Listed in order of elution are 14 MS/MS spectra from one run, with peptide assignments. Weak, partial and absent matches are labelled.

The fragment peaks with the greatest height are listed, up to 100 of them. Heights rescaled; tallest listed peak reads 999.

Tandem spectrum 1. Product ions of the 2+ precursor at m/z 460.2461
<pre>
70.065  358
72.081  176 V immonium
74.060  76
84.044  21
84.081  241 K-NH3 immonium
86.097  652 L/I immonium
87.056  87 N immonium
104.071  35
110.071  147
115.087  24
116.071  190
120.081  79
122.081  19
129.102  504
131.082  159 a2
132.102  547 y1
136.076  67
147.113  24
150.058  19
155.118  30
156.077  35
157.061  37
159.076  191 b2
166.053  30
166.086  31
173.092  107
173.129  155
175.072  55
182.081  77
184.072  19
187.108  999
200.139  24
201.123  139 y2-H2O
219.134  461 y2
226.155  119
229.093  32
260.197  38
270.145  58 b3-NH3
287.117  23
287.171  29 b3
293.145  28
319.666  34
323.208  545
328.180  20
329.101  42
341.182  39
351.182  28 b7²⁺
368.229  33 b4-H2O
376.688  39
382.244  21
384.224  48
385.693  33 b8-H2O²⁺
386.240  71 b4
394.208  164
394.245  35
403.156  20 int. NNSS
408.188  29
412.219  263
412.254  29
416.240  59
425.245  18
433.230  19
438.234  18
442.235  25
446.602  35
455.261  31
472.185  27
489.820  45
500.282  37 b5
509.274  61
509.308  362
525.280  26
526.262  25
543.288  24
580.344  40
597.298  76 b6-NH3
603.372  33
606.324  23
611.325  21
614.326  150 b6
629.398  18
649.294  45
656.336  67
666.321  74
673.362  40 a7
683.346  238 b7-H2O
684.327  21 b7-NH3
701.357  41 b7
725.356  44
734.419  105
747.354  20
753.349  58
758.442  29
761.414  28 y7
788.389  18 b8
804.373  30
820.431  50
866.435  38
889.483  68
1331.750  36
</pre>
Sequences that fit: {"SAKVNNSSL": "almost certain"}
Mods: none
Precursor error: +0.6 ppm
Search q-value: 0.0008

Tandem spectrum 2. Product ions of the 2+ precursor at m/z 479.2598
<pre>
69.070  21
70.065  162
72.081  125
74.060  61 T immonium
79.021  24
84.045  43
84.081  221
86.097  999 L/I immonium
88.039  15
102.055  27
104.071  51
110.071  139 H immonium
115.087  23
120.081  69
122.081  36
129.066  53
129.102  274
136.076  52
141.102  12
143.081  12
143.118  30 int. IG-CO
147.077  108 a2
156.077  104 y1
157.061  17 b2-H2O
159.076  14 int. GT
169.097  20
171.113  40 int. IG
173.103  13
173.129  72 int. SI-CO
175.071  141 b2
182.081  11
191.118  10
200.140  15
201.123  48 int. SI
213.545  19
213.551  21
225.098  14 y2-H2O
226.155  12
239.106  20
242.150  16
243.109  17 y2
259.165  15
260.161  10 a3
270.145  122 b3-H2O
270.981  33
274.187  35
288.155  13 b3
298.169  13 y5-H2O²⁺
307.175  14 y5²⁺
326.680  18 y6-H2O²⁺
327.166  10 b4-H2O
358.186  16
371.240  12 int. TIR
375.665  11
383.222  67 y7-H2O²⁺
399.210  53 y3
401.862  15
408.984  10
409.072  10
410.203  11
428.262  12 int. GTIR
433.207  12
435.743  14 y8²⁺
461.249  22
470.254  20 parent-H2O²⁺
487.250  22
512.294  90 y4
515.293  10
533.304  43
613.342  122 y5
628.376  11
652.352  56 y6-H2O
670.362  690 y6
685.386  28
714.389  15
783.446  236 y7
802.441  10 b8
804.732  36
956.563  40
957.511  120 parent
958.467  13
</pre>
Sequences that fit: {"SSIGTIRSH": "almost certain"}
Mods: none
Precursor error: +1.2 ppm
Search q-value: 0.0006

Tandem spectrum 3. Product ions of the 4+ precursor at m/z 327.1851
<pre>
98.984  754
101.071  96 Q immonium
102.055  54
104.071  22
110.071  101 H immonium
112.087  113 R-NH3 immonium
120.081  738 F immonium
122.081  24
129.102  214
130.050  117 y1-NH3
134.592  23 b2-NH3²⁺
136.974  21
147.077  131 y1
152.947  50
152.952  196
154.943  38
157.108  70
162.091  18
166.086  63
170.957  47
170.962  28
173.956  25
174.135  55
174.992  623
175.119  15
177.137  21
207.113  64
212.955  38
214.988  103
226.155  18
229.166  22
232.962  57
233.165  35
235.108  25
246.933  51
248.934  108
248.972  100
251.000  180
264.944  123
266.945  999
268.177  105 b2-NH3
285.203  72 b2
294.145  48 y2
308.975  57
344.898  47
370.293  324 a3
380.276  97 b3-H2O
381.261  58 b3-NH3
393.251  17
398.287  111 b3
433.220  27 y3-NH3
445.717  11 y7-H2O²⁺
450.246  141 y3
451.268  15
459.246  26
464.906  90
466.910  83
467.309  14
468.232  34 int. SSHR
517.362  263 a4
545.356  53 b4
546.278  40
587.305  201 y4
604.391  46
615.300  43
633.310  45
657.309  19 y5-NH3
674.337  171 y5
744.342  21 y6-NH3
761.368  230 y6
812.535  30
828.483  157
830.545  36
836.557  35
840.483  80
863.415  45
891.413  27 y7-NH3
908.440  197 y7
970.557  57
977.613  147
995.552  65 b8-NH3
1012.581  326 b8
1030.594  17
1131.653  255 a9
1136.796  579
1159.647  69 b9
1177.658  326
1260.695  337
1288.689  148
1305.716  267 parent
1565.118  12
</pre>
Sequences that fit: {"RKLFSSHRFQ": "almost certain"}
Mods: none
Precursor error: +0.8 ppm
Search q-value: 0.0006

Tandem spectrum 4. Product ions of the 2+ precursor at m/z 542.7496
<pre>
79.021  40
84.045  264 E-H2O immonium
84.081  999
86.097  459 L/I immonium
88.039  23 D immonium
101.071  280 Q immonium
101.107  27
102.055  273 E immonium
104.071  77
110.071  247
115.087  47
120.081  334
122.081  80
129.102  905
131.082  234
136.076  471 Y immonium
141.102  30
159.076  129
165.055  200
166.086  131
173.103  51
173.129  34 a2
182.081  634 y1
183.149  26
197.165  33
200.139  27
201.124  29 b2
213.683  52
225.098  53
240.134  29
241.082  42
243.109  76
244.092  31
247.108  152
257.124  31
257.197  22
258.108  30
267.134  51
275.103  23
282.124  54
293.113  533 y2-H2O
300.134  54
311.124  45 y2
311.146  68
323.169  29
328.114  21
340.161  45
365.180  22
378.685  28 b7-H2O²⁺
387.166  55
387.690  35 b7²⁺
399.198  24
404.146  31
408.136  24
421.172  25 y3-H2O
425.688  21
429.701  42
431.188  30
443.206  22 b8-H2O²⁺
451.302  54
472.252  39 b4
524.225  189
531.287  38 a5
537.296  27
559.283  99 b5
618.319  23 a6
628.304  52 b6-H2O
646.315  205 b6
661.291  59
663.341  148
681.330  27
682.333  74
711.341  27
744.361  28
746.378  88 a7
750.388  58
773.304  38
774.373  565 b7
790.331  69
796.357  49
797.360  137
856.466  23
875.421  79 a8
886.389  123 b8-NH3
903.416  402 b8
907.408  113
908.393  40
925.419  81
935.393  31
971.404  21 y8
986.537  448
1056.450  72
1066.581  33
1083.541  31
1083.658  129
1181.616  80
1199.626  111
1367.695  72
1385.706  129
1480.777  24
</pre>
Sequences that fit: {"LSRDSSQEY": "almost certain"}
Mods: none
Precursor error: +1.3 ppm
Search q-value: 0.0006

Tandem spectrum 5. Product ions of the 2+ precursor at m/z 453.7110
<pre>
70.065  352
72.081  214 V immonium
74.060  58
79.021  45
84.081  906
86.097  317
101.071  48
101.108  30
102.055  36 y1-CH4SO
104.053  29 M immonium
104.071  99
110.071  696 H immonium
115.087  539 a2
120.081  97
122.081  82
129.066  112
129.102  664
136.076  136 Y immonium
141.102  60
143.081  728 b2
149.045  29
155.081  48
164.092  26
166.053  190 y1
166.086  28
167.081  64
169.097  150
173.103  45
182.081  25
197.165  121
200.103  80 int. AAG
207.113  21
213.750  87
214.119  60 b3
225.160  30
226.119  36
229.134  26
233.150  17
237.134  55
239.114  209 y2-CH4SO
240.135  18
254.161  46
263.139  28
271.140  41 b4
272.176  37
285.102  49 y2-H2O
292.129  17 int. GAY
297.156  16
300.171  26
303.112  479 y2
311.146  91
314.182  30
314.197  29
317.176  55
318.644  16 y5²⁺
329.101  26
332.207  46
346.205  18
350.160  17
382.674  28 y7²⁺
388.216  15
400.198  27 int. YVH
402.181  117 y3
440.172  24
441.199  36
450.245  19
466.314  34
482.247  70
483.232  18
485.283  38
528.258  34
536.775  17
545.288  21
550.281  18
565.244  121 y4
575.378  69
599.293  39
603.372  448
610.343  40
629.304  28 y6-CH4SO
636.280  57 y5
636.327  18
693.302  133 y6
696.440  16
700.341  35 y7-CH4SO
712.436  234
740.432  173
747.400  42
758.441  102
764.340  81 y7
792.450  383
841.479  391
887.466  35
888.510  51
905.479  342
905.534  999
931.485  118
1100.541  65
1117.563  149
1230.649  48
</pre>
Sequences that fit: {"AAAGAYVHM[+15.9949]": "almost certain"}
Mods: oxidation on M9
Precursor error: +1.0 ppm
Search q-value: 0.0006

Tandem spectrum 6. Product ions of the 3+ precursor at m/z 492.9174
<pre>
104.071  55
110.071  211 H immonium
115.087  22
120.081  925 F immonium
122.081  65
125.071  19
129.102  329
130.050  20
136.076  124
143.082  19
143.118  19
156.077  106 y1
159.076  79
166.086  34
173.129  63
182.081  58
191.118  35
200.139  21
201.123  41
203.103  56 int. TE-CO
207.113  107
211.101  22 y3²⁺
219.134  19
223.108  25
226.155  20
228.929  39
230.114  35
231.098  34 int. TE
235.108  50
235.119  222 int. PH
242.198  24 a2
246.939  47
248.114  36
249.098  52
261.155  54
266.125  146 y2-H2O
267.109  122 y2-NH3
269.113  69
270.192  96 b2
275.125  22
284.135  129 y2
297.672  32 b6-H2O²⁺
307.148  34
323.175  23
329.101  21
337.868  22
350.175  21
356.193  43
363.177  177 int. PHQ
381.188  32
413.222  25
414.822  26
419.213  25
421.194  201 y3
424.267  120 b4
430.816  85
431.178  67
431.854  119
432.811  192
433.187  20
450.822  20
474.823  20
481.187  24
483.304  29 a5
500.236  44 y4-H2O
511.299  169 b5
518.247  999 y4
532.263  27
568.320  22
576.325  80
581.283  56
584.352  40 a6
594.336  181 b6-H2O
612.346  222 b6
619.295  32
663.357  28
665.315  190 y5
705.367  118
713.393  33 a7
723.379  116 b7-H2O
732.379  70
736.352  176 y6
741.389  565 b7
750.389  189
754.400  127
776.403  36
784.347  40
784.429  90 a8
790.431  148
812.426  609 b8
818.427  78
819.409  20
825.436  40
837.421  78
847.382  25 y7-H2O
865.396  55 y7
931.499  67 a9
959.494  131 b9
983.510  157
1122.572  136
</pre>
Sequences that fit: {"RIPGSTEAFPHQH": "almost certain"}
Mods: none
Precursor error: +2.3 ppm
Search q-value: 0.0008
Likely interfering peptide: FSSGLHHSL, 2+, precursor 492.75. Ions: y2 219.134, b2 235.108, y3 356.193, y6 663.357, y7 750.389, y8 837.421

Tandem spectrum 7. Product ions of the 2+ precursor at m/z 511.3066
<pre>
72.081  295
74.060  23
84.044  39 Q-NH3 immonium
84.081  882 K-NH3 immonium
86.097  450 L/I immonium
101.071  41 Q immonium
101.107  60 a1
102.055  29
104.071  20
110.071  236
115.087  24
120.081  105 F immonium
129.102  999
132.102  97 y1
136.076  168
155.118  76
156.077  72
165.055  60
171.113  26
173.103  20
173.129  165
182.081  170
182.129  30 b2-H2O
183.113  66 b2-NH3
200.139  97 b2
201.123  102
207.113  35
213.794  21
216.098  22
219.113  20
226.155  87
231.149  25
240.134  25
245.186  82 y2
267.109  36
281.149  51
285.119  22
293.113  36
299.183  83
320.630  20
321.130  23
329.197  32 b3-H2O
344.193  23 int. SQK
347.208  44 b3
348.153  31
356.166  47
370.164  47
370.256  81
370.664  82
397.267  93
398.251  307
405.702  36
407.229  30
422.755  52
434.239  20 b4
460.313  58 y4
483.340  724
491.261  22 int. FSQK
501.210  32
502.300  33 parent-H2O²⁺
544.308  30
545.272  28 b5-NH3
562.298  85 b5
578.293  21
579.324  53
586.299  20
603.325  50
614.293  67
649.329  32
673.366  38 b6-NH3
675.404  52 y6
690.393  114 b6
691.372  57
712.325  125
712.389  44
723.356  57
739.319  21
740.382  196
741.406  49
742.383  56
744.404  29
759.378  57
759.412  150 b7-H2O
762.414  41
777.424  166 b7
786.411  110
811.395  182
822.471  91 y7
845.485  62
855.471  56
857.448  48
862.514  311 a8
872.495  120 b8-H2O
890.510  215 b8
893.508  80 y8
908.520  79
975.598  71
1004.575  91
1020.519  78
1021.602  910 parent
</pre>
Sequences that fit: {"KAFSQKSIL": "more likely than not", "KAFSQKSLL": "less likely"}
Likely interfering peptide: YAHELPKY, 2+, precursor 510.76. Ions: y1 182.081, y3 407.229, b4 501.210, b5 614.293, y6 786.411, y7 857.448

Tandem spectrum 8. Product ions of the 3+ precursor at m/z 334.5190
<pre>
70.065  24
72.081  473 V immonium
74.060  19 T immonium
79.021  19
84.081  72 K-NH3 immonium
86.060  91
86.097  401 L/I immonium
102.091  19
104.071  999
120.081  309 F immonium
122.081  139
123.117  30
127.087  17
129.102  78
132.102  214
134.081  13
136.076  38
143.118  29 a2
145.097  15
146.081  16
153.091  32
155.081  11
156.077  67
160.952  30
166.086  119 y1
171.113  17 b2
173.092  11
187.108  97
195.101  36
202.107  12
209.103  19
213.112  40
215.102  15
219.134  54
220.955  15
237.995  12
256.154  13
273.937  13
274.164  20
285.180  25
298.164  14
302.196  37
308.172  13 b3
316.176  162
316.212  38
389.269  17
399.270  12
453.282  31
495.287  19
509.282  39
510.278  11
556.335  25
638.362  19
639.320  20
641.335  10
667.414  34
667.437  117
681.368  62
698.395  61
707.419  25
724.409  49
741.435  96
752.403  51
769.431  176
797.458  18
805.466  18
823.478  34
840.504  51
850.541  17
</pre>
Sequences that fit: {"VAHDKITAF": "about even"}

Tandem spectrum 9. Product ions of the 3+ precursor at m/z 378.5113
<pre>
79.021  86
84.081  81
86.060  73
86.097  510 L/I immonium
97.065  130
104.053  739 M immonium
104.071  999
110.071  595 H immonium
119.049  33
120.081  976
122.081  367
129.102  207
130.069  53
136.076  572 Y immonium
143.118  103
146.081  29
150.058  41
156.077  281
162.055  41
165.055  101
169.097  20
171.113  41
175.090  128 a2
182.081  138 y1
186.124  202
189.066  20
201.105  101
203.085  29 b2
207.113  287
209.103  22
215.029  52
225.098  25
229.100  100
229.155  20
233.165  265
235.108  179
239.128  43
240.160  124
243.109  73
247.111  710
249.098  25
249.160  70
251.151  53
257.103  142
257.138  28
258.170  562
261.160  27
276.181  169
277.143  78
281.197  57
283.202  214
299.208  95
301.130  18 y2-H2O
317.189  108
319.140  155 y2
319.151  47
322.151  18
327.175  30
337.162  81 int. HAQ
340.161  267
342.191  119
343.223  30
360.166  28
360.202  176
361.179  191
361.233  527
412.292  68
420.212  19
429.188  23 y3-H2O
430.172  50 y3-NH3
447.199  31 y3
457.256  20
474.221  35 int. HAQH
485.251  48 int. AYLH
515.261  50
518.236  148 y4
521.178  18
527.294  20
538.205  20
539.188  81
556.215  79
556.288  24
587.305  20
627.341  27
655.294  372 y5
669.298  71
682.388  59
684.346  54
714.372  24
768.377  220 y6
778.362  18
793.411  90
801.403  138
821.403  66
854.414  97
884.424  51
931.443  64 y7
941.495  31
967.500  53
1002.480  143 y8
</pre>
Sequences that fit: {"MAYLHAQHY": "almost certain"}
Mods: none
Precursor error: -0.3 ppm
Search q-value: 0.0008

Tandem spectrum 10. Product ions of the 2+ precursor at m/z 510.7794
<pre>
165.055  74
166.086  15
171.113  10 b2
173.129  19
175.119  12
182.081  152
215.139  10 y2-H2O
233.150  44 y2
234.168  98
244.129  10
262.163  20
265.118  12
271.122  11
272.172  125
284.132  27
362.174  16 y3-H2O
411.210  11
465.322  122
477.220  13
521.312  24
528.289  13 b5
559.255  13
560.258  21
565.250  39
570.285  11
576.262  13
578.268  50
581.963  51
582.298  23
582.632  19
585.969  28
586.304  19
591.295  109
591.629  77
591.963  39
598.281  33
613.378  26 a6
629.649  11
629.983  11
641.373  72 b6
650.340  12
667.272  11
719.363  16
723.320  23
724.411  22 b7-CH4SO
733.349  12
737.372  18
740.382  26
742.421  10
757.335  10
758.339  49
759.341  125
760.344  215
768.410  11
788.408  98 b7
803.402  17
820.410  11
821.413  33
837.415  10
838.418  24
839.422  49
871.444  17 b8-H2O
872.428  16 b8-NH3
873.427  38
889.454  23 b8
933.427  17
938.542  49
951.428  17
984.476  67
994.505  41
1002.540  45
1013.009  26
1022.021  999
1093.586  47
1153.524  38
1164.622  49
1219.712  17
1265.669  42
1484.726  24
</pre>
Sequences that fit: {"VARSNIM[+15.9949]TL": "highly likely"}
Mods: oxidation on M7
Precursor error: +0.9 ppm
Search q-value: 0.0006

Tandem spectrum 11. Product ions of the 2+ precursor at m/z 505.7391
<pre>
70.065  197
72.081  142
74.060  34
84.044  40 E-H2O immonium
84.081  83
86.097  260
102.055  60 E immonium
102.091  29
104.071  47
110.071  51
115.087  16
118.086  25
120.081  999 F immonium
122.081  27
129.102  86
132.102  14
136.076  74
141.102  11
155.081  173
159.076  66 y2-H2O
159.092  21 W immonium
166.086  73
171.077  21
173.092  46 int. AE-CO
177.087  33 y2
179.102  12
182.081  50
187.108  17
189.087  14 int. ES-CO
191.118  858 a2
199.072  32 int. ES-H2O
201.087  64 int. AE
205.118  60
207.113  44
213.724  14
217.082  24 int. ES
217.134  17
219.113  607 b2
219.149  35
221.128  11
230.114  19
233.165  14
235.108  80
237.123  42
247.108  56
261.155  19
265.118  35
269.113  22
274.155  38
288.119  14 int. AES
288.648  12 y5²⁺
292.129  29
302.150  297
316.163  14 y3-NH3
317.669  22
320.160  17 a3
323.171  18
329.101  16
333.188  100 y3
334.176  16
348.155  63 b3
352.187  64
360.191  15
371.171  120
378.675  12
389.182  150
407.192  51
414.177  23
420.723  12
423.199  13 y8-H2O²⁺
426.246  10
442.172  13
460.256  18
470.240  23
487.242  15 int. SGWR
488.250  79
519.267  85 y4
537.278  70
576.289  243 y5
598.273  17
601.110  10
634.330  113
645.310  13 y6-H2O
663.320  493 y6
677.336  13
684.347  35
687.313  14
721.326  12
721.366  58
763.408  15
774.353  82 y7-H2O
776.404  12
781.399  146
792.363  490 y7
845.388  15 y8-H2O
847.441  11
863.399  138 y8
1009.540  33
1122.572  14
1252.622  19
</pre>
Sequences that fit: {"FAESGWRSA": "almost certain"}
Mods: none
Precursor error: +1.9 ppm
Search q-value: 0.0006
Likely interfering peptide: SAAPFAQRY, 2+, precursor 505.76. Ions: y1 182.081, b3 230.114, y4 537.278, y5 684.347, y6 781.399

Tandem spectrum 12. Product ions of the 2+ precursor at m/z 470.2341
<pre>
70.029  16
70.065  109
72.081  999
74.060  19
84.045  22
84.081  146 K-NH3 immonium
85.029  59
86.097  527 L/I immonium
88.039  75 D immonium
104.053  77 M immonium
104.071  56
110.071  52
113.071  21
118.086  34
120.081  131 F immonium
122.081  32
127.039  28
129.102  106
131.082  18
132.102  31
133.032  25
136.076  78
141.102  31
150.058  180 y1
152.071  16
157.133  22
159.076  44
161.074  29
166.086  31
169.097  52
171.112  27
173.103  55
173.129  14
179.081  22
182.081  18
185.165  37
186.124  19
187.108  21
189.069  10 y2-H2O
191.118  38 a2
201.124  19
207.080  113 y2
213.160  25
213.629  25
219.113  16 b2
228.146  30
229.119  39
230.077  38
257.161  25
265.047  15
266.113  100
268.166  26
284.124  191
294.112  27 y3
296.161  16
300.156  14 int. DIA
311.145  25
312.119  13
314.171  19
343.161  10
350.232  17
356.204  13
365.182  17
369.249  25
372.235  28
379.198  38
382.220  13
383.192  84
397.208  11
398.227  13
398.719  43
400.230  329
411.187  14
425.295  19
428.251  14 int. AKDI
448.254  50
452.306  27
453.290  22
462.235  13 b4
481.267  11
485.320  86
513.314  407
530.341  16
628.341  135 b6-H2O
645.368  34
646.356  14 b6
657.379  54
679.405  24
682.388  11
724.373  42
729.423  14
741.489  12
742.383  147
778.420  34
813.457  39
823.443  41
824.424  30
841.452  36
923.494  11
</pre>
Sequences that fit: {"FAKDIASGM": "almost certain"}
Mods: none
Precursor error: +0.5 ppm
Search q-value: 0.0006

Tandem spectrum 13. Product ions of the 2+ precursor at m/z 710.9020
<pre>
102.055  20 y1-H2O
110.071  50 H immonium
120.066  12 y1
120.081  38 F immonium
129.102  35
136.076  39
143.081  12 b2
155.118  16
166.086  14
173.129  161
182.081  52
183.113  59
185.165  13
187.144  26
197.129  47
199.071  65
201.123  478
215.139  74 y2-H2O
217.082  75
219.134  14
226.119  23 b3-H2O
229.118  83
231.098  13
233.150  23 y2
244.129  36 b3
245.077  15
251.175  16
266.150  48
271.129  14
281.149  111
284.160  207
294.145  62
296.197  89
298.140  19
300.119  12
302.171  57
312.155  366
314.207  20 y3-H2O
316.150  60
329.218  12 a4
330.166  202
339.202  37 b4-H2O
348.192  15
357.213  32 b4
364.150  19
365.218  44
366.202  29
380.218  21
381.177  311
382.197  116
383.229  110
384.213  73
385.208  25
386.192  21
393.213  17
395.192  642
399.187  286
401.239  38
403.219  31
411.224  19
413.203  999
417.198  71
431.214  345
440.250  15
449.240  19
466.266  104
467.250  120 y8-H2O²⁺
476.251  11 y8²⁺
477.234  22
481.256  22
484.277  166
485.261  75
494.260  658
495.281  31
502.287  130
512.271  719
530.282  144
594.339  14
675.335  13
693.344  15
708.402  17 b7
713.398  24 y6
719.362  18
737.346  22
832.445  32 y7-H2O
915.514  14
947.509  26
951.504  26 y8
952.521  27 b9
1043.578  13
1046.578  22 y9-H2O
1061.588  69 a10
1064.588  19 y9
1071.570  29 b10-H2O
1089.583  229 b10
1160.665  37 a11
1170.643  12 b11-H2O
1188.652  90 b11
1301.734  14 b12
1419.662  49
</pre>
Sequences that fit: {"AATLITHPFHVIT": "highly likely"}
Mods: none
Precursor error: +1.4 ppm
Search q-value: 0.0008

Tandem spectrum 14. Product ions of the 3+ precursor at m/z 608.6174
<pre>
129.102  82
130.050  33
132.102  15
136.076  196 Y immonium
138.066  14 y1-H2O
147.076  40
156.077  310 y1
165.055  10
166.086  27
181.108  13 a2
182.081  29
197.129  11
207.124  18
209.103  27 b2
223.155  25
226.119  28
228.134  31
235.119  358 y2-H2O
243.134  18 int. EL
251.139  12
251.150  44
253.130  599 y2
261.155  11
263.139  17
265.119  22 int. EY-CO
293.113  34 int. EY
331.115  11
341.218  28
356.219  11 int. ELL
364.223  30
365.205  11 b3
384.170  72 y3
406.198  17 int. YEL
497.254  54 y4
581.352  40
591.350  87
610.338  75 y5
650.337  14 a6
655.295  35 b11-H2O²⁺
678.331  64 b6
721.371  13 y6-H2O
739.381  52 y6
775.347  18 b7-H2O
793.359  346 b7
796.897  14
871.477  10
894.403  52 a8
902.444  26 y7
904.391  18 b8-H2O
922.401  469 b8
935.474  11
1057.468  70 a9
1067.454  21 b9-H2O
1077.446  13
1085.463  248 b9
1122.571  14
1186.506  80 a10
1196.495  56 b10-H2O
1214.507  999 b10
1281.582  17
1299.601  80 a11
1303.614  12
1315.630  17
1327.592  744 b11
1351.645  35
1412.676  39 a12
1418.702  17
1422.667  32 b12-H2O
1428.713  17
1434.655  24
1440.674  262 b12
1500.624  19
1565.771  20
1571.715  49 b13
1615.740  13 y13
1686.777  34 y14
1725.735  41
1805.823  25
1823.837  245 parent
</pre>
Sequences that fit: {"HARSPEDEYELLMPH": "almost certain"}
Mods: none
Precursor error: -0.3 ppm
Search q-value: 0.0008

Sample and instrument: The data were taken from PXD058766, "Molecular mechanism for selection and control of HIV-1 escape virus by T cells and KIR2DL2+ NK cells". The study covers Homo sapiens and Human immunodeficiency virus 1. Protease treatment was omitted before the peptides were measured. What were the spectra measured on? Q Exactive HF.